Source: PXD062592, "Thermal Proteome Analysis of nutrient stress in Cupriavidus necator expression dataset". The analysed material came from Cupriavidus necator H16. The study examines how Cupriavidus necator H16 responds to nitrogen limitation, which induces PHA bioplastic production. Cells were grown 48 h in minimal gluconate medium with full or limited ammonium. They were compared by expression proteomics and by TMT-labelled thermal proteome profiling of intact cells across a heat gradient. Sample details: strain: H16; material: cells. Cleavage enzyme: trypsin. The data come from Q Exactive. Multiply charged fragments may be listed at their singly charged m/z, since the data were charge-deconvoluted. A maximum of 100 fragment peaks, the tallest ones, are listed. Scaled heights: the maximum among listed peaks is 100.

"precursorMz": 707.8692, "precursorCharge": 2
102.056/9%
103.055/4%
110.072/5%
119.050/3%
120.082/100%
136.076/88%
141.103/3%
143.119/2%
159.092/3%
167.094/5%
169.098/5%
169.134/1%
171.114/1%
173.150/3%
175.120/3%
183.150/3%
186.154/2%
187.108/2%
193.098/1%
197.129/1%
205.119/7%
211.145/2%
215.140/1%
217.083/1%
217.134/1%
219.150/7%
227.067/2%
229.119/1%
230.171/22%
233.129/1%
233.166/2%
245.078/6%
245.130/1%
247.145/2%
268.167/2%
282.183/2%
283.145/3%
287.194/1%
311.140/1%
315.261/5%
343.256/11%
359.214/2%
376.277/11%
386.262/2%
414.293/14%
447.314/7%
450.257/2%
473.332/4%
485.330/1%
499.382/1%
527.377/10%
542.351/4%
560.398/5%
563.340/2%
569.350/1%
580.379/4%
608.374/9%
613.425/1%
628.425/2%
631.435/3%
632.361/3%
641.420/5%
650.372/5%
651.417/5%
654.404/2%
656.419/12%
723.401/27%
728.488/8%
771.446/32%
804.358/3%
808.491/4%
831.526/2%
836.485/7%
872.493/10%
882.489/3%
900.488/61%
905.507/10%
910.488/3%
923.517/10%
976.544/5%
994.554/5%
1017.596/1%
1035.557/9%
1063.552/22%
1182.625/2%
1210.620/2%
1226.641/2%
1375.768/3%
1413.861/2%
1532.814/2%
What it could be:
* [+229.1629]-IALEDEYFVS: 0.99
Mods: a TMT 6/10/11-plex tag on the N-terminus
Chemical formula: C63[13C]4H100N11[15N]O21
Backbone bonds with an ion: 8 of 9
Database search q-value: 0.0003
Protein's organism: Cupriavidus necator
Neutral mass: 1413.724 Da
Residues the ladder does not order: V9-S10
Identified fragments:
102.056 immonium E
120.082 immonium F
136.076 immonium Y
187.108 y2-H2O
205.119 y2
217.083 internal ED-CO
219.150 internal FV-CO
227.067 internal ED-H2O
230.171 whole tag
245.078 internal ED
247.145 internal FV
283.145 internal YF-CO
311.140 internal YF
315.261 a1
343.256 b1
414.293 b2
499.382 a3
527.377 b3
628.425 a4
656.419 b4
771.446 b5
872.493 a6
900.488 b6
1035.557 a7
1063.552 b7
1182.625 a8
1210.620 b8